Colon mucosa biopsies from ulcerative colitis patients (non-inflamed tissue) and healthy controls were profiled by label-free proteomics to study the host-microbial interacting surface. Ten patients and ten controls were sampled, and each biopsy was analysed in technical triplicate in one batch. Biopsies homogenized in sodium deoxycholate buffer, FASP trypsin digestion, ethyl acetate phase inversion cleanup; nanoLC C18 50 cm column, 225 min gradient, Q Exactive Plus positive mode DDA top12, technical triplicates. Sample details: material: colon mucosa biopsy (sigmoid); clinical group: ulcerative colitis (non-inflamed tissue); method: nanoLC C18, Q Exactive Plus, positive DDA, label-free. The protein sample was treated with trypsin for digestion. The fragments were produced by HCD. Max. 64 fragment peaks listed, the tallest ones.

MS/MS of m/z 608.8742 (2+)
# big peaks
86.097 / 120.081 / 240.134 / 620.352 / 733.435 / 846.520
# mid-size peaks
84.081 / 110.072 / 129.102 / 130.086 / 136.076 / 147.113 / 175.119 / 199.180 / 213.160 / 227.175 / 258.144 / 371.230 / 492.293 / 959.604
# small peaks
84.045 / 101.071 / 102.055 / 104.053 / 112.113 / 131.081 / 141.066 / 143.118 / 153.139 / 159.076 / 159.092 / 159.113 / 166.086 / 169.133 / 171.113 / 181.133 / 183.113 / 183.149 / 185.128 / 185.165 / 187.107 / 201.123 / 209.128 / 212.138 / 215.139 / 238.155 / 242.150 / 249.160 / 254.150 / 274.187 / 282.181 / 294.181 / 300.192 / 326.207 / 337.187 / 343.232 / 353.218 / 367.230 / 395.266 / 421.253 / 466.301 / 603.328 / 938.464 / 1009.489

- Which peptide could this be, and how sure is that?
    ASVLLIQAFVR - 99%

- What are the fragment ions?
  84.045 is imm(Q-NH3); 86.097 is imm(L/I); 101.071 is imm(Q); 120.081 is imm(F); 131.081 is a2; 141.066 is b2-H2O; 159.076 is b2; 159.113 is int. SV-CO; 175.119 is y1; 185.165 is int. VL-CO; 187.107 is int. SV; 199.180 is int. LL-CO; 213.160 is int. VL; 227.175 is int. LL; 240.134 is b3-H2O; 242.150 is int. IQ; 258.144 is b3; 274.187 is y2; 282.181 is int. SVL-H2O; 300.192 is int. SVL; 343.232 is a4; 353.218 is b4-H2O; 371.230 is b4; 421.253 is y3; 466.301 is b5-H2O; 492.293 is y4; 603.328 is y5-NH3; 620.352 is y5; 733.435 is y6; 846.520 is y7; 959.604 is y8

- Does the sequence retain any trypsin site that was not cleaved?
  The peptide contains none.

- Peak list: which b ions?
  b2, b3 and b4.